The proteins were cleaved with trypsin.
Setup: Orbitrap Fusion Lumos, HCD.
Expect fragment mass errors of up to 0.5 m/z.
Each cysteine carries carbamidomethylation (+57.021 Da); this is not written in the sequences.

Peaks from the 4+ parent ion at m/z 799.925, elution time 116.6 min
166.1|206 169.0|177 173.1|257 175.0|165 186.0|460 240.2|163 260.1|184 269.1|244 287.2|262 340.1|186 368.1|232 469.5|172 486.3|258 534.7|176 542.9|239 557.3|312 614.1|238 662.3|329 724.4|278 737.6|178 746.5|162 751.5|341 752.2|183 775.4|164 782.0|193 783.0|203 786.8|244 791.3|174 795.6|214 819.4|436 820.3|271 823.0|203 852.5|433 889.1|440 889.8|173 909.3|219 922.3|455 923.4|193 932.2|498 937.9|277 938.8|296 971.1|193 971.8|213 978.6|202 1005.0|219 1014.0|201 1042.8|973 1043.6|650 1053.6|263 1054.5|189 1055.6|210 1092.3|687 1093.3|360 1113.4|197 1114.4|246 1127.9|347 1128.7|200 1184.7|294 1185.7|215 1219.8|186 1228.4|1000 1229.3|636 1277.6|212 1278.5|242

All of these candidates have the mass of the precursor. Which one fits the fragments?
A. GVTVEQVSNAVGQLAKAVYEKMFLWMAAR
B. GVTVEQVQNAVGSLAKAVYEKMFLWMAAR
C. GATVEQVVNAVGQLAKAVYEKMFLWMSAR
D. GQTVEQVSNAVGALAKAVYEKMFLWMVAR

Option D, GQTVEQVSNAVGALAKAVYEKMFLWMVAR.

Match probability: 0.99
Fragment matches: y22++ (1228.4), y18++ (1042.8), y19++ (1092.3), b2 (186.0), y15++ or y7 (922.3), y22+++ (819.4), y23+++ (852.5), y20++ (1127.9), y5 (662.3), y21++ (1184.7), b7-H2O (724.4), y25+++ (937.9), y8 (1053.6), b3 (287.2), y3++ (173.1), b3-H2O (269.1), b4-H2O (368.1), precursor-H2O++++ (795.6), y23++ (1277.6), y16++ (978.6), y17++ (1014.0), b11 (1113.4), y26+++ (971.1), y8 isotope (1054.5), y11++ (737.6), b2-NH3 (169.0), y1 (175.0), y6 (775.4)